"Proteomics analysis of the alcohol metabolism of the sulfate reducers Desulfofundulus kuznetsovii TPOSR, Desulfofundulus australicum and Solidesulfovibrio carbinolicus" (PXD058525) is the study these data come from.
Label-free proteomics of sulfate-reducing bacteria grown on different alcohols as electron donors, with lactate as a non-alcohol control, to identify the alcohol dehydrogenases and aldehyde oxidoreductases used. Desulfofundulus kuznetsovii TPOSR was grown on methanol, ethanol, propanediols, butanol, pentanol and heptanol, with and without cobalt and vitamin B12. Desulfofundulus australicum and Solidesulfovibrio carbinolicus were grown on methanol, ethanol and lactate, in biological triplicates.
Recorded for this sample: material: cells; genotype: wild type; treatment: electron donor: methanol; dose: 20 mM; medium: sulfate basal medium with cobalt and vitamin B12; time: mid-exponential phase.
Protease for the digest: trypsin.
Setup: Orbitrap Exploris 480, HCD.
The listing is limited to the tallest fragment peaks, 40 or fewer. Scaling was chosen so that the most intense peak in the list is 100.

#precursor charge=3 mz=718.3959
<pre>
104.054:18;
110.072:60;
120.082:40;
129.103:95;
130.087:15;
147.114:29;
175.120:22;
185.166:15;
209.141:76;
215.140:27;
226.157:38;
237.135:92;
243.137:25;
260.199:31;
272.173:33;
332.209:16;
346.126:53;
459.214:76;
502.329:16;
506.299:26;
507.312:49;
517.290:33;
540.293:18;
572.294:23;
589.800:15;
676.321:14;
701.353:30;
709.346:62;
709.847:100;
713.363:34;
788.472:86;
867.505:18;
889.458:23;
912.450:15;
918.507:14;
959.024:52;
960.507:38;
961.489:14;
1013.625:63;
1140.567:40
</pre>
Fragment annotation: 104.054 [imm. M]; 110.072 [imm. H]; 129.103 [y1-H2O]; 130.087 [y1-NH3]; 147.114 [y1]; 209.141 [a2]; 215.140 [int(LT)]; 226.157 [int(PK)]; 237.135 [b2]; 332.209 [b3-H2O]; 506.299 [y4]; 507.312 [y9^2]; 713.363 [b6]; 788.472 [y7]; 912.450 [b8]; 959.024 [y17^2]; 1013.625 [y9]; 1140.567 [b10]
Best match: HVLTMMAQLDPKPGKPYVK (probable, 90%)
PTMs: none
Calculated mass: 2152.1537 Da
Precursor mass error: +5.7 ppm
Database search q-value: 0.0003
Neutral mass: 2152.166 Da
Residues the ladder does not order: H1-V2, L3-M6, A7-Q8, L9-D10, P11-K12, P13-K15, P16-V18